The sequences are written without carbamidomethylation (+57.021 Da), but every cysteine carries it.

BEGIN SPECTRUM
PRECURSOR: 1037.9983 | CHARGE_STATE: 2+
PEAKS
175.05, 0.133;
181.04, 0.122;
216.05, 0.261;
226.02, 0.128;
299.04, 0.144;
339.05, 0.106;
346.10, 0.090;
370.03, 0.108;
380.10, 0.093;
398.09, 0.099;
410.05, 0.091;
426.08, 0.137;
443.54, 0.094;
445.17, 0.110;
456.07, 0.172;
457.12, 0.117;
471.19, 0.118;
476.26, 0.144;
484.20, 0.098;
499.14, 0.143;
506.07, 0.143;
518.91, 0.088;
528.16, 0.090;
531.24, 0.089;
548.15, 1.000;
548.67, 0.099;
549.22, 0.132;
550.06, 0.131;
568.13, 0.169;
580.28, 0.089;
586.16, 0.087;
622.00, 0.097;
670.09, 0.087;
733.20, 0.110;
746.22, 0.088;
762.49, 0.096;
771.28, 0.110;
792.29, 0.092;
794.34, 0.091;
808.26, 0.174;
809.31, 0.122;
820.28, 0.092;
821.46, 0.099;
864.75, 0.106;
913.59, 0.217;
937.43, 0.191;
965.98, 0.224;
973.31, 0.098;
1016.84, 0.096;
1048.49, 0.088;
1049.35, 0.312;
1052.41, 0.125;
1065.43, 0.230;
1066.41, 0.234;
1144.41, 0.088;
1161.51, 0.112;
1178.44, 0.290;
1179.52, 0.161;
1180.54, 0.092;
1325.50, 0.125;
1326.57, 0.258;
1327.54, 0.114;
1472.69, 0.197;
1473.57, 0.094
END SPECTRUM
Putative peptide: SQGNSEFFIQEFIPFER
Estimated probability: 99%
Not ruled out: none found
PTMs: none
Error: +1.2 ppm
Cleavages seen: 9 of 16
Source protein: N5-carboxyaminoimidazole ribonucleotide synthase (purK, Q115R1)
Protein positions: 173-189
Taxon: Trichodesmium erythraeum
Peak identities:
175.05,y1
216.05,b2
370.03,b4-NH3
456.07,b5-H2O
548.15,y4
586.16,b6-NH3
733.20,b7-NH3
808.26,y6
937.43,y7
1065.43,y8
1161.51,y9-NH3
1178.44,y9
1179.52,y9 iso1
1325.50,y10
1472.69,y11
1473.57,y11 iso1

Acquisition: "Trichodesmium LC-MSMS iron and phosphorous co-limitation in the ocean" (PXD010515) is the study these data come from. Species sampled: Trichodesmium erythraeum IMS101. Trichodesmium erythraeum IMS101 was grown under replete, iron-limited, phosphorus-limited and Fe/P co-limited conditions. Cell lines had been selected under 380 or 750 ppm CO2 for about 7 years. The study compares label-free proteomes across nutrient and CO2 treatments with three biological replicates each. Sample conditions: strain: IMS101. Peptides were generated by digestion with trypsin. The experiment used Orbitrap Fusion as its mass spectrometer. Expect fragment mass errors of up to 0.5 m/z.